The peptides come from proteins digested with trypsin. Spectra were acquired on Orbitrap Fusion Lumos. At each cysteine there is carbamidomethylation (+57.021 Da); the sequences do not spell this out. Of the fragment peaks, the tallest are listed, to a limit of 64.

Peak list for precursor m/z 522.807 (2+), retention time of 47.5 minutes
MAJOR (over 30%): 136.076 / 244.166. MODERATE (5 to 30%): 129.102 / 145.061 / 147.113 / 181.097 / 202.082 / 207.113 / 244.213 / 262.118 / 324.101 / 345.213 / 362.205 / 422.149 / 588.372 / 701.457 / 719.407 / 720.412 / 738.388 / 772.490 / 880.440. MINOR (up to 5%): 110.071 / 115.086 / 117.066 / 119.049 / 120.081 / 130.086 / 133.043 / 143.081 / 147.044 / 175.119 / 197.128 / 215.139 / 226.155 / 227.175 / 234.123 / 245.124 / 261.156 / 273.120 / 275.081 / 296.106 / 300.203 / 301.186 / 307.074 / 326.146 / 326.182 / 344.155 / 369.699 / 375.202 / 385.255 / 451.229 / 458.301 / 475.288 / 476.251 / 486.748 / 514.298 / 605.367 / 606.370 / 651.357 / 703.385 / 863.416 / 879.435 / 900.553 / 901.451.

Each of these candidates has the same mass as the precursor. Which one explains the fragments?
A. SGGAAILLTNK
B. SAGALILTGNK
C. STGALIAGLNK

Choice A, SGGAAILLTNK. Matched b and y ion counts: 12 for A, 2 for B and 2 for C.

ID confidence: 99%
Peak annotations:
117.066 a2
129.102 y1-H2O
130.086 y1-NH3
145.061 b2
147.113 y1
202.082 b3
245.124 a4
261.156 y2
273.120 b4
326.146 b5-H2O
344.155 b5
362.205 y3
475.288 y4
514.298 parent-NH3^2
588.372 y5
701.457 y6
772.490 y7
900.553 y9
Likely co-fragmented peptide: YCNFITPK, 2+, precursor 521.76. Ions: y2 244.166, b2 324.101, y3 345.213, y4 458.301, y5 605.367, y6 719.407, y7 879.435